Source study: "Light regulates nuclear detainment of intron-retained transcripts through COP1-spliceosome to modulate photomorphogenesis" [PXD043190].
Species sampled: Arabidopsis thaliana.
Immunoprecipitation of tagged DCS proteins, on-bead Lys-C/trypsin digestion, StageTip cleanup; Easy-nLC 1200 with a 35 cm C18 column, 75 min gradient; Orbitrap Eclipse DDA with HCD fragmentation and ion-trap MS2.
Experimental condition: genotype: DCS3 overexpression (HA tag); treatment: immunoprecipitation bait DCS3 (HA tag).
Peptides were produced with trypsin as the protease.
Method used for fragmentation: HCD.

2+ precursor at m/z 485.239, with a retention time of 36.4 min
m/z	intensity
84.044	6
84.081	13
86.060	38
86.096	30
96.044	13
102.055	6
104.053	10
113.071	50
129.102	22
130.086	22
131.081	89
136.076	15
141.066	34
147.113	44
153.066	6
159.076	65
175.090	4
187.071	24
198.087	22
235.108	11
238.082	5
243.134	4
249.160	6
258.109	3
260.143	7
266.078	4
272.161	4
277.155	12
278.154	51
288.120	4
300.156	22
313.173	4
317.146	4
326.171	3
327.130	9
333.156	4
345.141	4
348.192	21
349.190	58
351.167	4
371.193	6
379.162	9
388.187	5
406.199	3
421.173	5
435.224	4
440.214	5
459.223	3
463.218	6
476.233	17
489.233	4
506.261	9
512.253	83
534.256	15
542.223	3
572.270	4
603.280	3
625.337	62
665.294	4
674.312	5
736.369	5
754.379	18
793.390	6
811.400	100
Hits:
  GTGELYAMK, 99%
Molecular formula: C42H68N10O14S | Monoisotopic mass: 968.4637 Da | Share of listed intensity explained: 82%
Explained peaks:
* 84.044 = immonium E-H2O
* 84.081 = immonium K-NH3
* 86.096 = immonium L/I
* 102.055 = immonium E
* 104.053 = immonium M
* 129.102 = y1-H2O
* 130.086 = y1-NH3
* 131.081 = a2
* 136.076 = immonium Y
* 141.066 = b2-H2O
* 147.113 = y1
* 159.076 = b2
* 187.071 = internal-GE
* 198.087 = b3-H2O
* 235.108 = internal-YA
* 243.134 = internal-EL
* 249.160 = internal-LY-CO
* 260.143 = y2-H2O
* 277.155 = internal-LY
* 278.154 = y2
* 288.120 = internal-TGE
* 300.156 = internal-GEL
* 313.173 = y5^2
* 317.146 = a4
* 327.130 = b4-H2O
* 345.141 = b4
* 348.192 = internal-LYA
* 349.190 = y3
* 388.187 = internal-ELY-H2O
* 406.199 = internal-ELY
* 440.214 = b5-H2O
* 463.218 = internal-GELY
* 476.233 = prec-H2O^2
* 512.253 = y4
* 603.280 = b6-H2O
* 625.337 = y5
* 674.312 = b7-H2O
* 736.369 = y6-H2O
* 754.379 = y6
* 793.390 = y7-H2O
* 811.400 = y7